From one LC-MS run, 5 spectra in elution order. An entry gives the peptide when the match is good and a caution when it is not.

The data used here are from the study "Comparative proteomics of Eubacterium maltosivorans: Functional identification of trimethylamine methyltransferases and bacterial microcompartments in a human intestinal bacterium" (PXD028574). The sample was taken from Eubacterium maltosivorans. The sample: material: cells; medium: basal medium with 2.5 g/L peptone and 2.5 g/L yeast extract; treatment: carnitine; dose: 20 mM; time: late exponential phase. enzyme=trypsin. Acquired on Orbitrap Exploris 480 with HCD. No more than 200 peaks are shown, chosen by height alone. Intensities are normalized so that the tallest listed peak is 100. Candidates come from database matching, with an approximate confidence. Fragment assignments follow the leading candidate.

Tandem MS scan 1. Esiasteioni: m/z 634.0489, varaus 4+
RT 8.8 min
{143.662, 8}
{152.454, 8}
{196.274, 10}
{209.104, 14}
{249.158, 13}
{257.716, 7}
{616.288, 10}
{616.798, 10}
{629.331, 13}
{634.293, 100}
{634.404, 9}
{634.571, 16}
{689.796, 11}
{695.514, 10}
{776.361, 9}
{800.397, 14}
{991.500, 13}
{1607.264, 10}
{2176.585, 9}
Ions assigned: 629.33 -> y5 | 800.40 -> y7 | 209.10 -> b2 | 689.80 -> b13²⁺
Leading candidate: AHTEESIHESGAEVQKGNPVEER 0.60

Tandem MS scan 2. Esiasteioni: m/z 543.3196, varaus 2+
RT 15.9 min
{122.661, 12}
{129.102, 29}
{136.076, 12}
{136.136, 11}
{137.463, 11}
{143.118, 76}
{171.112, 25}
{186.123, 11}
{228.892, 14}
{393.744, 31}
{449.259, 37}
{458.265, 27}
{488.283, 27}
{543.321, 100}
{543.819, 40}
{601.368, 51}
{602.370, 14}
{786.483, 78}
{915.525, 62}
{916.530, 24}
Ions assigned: 488.28 -> y4 | 601.37 -> y5 | 786.48 -> y7 | 393.74 -> y7²⁺ | 915.53 -> y8 | 458.27 -> y8²⁺ | 171.11 -> b2 | 449.26 -> y8-H2O²⁺ | 143.12 -> a2 | 543.32 -> precursor²⁺ | 186.12 -> int. GK | 543.82 -> precursor²⁺ 13C | 602.37 -> y5 13C | 916.53 -> y8 13C
Leading candidate: GIEGKIEAIR 0.90

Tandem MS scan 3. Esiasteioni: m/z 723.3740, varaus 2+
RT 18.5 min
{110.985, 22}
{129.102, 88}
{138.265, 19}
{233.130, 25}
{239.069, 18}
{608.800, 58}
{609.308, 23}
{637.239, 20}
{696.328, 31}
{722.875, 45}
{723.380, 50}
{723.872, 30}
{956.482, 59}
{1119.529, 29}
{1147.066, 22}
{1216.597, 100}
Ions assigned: 696.33 -> y6 | 956.48 -> y8 | 1119.53 -> y9 | 1216.60 -> y10 | 608.80 -> y10²⁺ | 129.10 -> y1-H2O
Leading candidate: KTPYFINTGNYK 0.90

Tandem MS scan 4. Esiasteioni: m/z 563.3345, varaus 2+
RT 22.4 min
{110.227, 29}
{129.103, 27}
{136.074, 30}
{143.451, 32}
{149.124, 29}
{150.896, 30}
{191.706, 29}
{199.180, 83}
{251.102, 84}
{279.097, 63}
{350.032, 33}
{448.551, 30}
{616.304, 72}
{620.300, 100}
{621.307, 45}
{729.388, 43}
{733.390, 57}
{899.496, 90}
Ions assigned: 616.30 -> y7 | 729.39 -> y8 | 899.50 -> y10 | 129.10 -> y1-H2O | 199.18 -> a2
Leading candidate: IIGLLGPNGSGK 0.90

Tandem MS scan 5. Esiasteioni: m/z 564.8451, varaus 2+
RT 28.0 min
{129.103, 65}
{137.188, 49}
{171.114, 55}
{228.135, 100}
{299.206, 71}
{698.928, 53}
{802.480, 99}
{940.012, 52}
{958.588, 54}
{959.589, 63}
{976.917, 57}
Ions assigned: 802.48 -> y8 | 958.59 -> y10 | 171.11 -> b2 | 228.14 -> b3 | 129.10 -> y1-H2O | 959.59 -> y10 13C
Leading candidate: VAGVIAMGAVLK 0.90